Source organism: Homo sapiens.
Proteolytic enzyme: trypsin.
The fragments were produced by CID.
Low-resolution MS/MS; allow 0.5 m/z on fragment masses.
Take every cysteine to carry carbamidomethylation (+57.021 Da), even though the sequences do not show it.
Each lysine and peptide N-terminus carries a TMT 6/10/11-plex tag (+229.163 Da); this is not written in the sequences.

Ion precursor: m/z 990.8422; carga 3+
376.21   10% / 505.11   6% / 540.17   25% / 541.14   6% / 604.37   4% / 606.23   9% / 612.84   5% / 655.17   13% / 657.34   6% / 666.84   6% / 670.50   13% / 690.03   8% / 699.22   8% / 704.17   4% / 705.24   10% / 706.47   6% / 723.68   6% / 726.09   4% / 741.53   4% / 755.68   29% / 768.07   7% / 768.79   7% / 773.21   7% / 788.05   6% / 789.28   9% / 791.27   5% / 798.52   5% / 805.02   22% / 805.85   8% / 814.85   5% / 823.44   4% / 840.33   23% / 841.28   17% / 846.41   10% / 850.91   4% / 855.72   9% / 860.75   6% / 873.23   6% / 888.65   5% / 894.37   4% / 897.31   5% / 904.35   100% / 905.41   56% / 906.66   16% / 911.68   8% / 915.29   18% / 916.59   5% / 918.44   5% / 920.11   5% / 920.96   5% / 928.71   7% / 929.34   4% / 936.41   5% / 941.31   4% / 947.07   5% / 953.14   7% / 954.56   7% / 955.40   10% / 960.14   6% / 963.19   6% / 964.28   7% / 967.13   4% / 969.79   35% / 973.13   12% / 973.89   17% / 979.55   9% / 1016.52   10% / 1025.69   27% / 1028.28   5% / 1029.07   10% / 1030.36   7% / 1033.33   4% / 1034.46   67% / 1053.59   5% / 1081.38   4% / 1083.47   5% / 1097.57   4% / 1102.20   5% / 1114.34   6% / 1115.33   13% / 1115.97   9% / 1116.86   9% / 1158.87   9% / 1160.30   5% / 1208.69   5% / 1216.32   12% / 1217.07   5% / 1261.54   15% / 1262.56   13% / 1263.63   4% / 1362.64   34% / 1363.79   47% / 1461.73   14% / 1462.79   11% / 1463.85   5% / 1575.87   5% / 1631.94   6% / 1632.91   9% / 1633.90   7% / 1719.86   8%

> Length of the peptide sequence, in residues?
Length: 24 residues.

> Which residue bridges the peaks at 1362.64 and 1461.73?
A difference of 99.09 is observed; it matches valine (V), residue mass 99.07.

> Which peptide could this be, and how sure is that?
IM(+15.99)SLVDPNHSGLVTFQAFIDFMSR, probability 99%

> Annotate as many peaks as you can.
540.17 [y4]; 541.14 [y4 isotope]; 655.17 [y5]; 670.50 [b10++]; 755.68 [b12++]; 788.05 [y13++]; 789.28 [b5]; 805.02 [b13++]; 846.41 [b14-H2O++]; 855.72 [b14++]; 897.31 [y7-H2O]; 904.35 [b6]; 905.41 [b6 isotope]; 915.29 [y7]; 1034.46 [y18++]; 1102.20 [b18++]; 1114.34 [y9]; 1115.33 [b8]; 1158.87 [b19++]; 1216.32 [b20++]; 1261.54 [y10]; 1262.56 [y10 isotope]; 1362.64 [y11]; 1461.73 [y12]; 1462.79 [y12 isotope]

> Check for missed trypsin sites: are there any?
The peptide contains none.

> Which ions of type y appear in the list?
y4, y5, y7, y9, y10, y11, y12, y13 and y18.

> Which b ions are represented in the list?
b5, b6, b8, b10, b12, b13, b14, b18, b19 and b20.